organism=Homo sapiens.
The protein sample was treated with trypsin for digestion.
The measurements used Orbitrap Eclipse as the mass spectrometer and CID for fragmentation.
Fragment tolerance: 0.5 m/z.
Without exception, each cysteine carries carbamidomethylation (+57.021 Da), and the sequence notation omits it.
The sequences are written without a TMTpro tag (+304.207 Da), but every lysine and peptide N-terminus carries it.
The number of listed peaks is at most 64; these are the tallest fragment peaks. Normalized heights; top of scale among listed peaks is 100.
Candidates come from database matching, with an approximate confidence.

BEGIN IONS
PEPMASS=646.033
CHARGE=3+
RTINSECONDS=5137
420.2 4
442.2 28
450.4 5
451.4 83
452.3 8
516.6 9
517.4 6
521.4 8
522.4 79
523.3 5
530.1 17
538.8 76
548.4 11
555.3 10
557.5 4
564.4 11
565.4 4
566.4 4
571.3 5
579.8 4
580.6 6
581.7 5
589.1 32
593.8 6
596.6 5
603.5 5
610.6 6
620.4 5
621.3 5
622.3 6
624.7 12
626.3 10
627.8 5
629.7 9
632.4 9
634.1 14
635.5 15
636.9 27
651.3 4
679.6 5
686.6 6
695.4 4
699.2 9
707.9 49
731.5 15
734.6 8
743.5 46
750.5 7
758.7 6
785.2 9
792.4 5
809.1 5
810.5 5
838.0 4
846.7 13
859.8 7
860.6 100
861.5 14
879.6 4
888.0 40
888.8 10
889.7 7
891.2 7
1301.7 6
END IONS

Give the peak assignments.
451.4 y1; 452.3 y1 isotope; 522.4 y2; 523.3 y2 isotope; 530.1 y7-H2O 2+; 538.8 y7 2+; 593.8 b8 2+; 603.5 y8 2+; 632.4 b3; 635.5 y3; 707.9 b10 2+; 731.5 b4; 743.5 b11 2+; 750.5 y4; 860.6 b5; 861.5 b5 isotope; 1301.7 b9

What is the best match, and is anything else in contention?
VLDVEPDNDLAK (confident)

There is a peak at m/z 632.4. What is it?
m/z 632.4 = b3; the first 3 residues (VLD), charge 1+.

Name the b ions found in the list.
b3, b4, b5, b8, b9, b10 and b11.